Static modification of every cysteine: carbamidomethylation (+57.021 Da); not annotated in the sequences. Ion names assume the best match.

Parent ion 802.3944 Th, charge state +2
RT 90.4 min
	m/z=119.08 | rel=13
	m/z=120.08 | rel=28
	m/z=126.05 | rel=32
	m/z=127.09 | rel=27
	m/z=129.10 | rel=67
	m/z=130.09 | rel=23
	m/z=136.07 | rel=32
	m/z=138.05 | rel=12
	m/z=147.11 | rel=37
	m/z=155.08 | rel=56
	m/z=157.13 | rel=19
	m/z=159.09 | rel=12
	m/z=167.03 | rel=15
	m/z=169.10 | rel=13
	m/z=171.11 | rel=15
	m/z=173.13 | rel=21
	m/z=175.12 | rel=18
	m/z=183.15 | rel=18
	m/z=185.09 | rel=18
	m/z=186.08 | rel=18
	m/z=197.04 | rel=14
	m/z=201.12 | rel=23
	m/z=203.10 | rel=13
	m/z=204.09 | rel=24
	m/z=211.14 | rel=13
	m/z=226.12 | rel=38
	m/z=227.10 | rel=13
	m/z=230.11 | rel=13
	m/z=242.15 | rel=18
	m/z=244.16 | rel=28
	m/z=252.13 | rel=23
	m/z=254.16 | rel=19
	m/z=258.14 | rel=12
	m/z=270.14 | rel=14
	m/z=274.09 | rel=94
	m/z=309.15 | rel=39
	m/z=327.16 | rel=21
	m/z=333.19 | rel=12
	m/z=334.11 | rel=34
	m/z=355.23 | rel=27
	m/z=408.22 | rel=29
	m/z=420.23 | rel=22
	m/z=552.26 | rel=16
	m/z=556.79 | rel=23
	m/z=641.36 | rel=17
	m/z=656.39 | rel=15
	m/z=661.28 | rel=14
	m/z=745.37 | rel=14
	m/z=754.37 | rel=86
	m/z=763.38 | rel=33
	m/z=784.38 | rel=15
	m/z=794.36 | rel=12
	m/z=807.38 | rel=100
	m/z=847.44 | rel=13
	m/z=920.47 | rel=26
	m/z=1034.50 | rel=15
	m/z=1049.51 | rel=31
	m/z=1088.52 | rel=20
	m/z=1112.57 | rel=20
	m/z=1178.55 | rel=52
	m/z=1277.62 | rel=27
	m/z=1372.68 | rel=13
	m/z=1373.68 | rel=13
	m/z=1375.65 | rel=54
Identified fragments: [(120.08, "imm F"), (127.09, "a2"), (129.10, "y1-H2O"), (130.09, "y1-NH3"), (147.11, "y1"), (155.08, "b2"), (226.12, "b3"), (252.13, "PAT-H2O internal"), (258.14, "y2-H2O"), (270.14, "PAT internal"), (309.15, "b4-H2O"), (327.16, "b4"), (408.22, "b5-H2O"), (552.26, "y4"), (661.28, "PSAFEE internal"), (807.38, "y7"), (920.47, "y8"), (1034.50, "b11-H2O"), (1049.51, "y9"), (1178.55, "y10"), (1277.62, "y11")]
Ranked matches:
1) GPATVEELPSAFEEK | confident
Mods: none; Theoretical neutral mass: 1602.7777 Da; Precursor error: -2.2 ppm; Explained intensity: 42%; Protein: GIPC PDZ domain containing family, member 1 (GIPC1, A0A671YYR8); Precursor neutral mass: 1602.774 Da

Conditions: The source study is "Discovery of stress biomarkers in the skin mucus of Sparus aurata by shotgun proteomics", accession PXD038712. The sample under study is from Sparus aurata. Recorded for this sample: material: skin mucus; treatment: hypoxia. Enzymatic digestion was performed using trypsin. The instrument used was Q Exactive.